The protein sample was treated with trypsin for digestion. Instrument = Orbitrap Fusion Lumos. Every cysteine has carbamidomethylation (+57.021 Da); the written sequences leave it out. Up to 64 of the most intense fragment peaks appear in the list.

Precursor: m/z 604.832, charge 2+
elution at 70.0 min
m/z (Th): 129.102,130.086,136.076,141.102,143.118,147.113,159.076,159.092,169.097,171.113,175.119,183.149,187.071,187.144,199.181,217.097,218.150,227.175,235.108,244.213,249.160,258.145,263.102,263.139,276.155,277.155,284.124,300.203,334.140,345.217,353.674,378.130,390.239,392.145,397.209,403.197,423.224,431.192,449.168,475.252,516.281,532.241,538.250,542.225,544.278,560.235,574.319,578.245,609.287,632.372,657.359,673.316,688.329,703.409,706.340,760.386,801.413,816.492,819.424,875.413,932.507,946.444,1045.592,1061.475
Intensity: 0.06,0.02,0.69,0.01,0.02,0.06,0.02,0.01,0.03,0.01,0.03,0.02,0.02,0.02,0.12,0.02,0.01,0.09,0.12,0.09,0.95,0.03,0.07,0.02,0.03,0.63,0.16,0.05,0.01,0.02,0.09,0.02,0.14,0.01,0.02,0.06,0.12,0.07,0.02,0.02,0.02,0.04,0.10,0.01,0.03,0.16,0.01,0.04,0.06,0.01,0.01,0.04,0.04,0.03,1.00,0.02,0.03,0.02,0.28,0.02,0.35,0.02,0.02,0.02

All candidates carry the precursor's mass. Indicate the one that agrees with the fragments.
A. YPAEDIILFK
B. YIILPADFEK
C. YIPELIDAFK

Candidate B.

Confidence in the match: almost certain, 99%
Ion assignments:
129.10: y1-H2O
130.09: y1-NH3
136.08: imm. Y
141.10: int PA-CO
147.11: y1
159.08: int AD-CO
169.10: int PA
187.07: int AD
199.18: int II-CO
227.18: int II
235.11: int DF-CO
249.16: a2
258.15: y2-H2O
263.10: int DF
276.16: y2
277.16: b2
284.12: int PAD
334.14: int ADF
353.67: y6++
390.24: b3
392.15: int DFE
397.21: int LPAD
423.22: y3
431.19: int PADF
538.25: y4
560.24: int PADFE
609.29: y5
688.33: y6-H2O
706.34: y6
801.41: y7-H2O
819.42: y7
932.51: y8
1045.59: y9